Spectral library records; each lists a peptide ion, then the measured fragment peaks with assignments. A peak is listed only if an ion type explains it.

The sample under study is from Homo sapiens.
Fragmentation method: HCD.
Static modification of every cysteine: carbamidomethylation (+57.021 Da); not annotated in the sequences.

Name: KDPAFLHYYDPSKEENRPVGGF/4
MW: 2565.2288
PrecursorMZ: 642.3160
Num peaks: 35
185.093 156 PS internal
213.088 70 DP internal
216.135 76 a2
223.108 153 y2
226.119 203 b2-H2O
244.129 173 b2
251.151 168 LH internal
284.125 156 DPA internal
301.130 79 HY internal
313.188 164 a3
316.167 297 PAF internal
405.219 61 b7^2
429.253 63 PAFL internal
476.251 76 y5
566.306 167 PAFLH internal
566.792 216 y10^2
579.219 260 HYYD internal
610.308 60 y11^2
610.811 90 y11^2 isotope
625.799 87 b10^2
632.346 74 y6
649.831 88 y12-H2O^2
658.836 457 y12^2
672.371 86 b6
716.354 81 y13^2
729.371 200 y7-NH3
746.397 366 y7
857.425 75 y8-H2O
875.438 458 y8
879.414 185 y15^2
986.471 148 y9-H2O
1004.484 999 y9
1132.577 240 y10
1219.602 206 y11
1316.654 373 y12
How sure: 99%

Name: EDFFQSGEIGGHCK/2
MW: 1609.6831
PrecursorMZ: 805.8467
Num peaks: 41
101.072 64 immonium Q
102.056 48 a1
110.072 143 immonium H
120.082 999 immonium F
129.103 121 y1-H2O
130.087 55 y1-NH3
147.114 102 y1
216.097 33 QS internal
217.083 54 a2
227.067 107 b2-H2O
245.078 407 b2
267.150 81 FF-CO internal
276.135 110 FQ internal
295.146 44 FF internal
298.098 58 HC internal
307.144 167 y2
374.137 95 b3-H2O
392.146 303 b3
444.206 101 y3
501.225 71 y4
511.221 58 a4
521.206 54 b4-H2O
527.745 20 y10-H2O^2
528.236 62 y10-NH3^2
539.214 47 b4
558.247 245 y5
610.280 92 y11^2
671.332 170 y6
674.816 49 y12-H2O^2
675.301 22 y12-NH3^2
683.813 65 y12^2
684.316 65 y12^2 isotope
741.331 37 y13^2
800.373 51 y7
857.399 216 y8
926.411 60 y9-H2O
944.428 537 y9
1054.469 45 y10-H2O
1055.461 202 y10-NH3
1072.488 232 y10
1219.556 113 y11
How sure: 99%